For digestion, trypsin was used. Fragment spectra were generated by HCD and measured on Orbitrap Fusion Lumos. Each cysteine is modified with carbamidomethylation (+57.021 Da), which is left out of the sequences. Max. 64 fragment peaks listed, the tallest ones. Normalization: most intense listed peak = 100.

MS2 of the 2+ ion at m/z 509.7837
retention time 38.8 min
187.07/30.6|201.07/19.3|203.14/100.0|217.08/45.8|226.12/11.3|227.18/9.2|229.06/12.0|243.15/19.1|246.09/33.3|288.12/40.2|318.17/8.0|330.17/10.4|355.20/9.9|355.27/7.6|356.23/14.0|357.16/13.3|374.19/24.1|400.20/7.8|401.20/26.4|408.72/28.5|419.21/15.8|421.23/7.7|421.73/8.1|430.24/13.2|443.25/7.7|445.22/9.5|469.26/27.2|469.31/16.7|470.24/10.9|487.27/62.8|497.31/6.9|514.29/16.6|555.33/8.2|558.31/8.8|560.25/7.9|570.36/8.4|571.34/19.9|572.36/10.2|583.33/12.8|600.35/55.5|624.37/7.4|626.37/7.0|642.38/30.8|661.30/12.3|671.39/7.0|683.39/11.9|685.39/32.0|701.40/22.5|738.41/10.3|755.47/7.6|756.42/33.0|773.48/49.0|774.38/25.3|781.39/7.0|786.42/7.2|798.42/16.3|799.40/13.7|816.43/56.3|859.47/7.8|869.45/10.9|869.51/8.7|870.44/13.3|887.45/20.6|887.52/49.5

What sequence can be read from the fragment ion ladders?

Charge 2+ and m/z 509.7837 put the neutral mass of the precursor at 1017.553 Da.

y series from the C-terminal end, starting value H2O + H+ (19.018):
y2 203.14: +184.12 = a gap, perhaps A + L/I
y3 318.17: +115.03 = D
y4 419.21: +101.04 = T
y ion 773.48: +354.27 = residues not identified by this step
y ion 887.52: +114.04 = N
From the final y ion to the full peptide (MH+): 131.04 = M

b series, read from the N-terminus, starting from a proton (1.007):
b2 246.09: +245.08 = a gap, perhaps M + N
b3 374.19: +128.10 = K
b4 487.27: +113.08 = L/I
b5 600.35: +113.08 = L/I
b6 701.40: +101.05 = T
b7 816.43: +115.03 = D
Gap from the last b ion to MH+ - H2O: 184.12 = a gap, perhaps A + L/I

Putting the steps together: MNKLLTD{184.12}. This is not a full sequence. Leu and Ile weigh the same, so both are written L.

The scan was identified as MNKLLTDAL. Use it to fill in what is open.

184.12 Da is AL, whose residues add up to 184.121.
Calculated mass 1017.553 Da; observed 1017.553 Da.

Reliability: near certain, 99%
Fragment annotation:
  203.14 y2
  318.17 y3
  419.21 y4
  773.48 y7
  887.52 y8
  246.09 b2
  374.19 b3
  487.27 b4
  600.35 b5
  701.40 b6
  816.43 b7
  408.72 b7^2
  401.20 y4-H2O
  514.29 y5-H2O
  755.47 y7-H2O
  869.51 y8-H2O
  229.06 b2-NH3
  357.16 b3-NH3
  469.26 b4-H2O
  470.24 b4-NH3
  583.33 b5-NH3
  683.39 b6-H2O
  798.42 b7-H2O
  799.40 b7-NH3
  400.20 b7-NH3^2
  869.45 b8-H2O
  870.44 b8-NH3
  572.36 a5
  187.07 int(DA)
  217.08 int(TD)
  227.18 int(LL)
  243.15 int(NK)
  288.12 int(TDA)
  330.17 int(LTD)
  355.27 int(KLL)
  356.23 int(NKL)
  443.25 int(LLTD)
  469.31 int(NKLL)